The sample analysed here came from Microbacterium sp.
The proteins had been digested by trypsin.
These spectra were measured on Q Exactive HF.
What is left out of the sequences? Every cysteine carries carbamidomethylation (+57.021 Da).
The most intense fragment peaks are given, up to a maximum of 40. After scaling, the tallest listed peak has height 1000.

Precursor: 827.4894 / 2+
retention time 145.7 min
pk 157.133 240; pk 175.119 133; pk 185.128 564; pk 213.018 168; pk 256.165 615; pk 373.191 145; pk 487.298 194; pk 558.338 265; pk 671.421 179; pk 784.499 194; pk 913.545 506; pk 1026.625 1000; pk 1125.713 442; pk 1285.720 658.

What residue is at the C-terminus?
Residue: arginine (R).

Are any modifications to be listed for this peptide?
No, none.

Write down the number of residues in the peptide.
Its length is 16 residues.

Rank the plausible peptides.
1. LAALCVLELLAGLAAR: 99%

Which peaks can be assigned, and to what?
157.133: a2
175.119: y1
185.128: b2
256.165: b3
373.191: int(LCV)
487.298: y5
558.338: y6
671.421: y7
784.499: y8
913.545: y9
1026.625: y10
1125.713: y11
1285.720: y12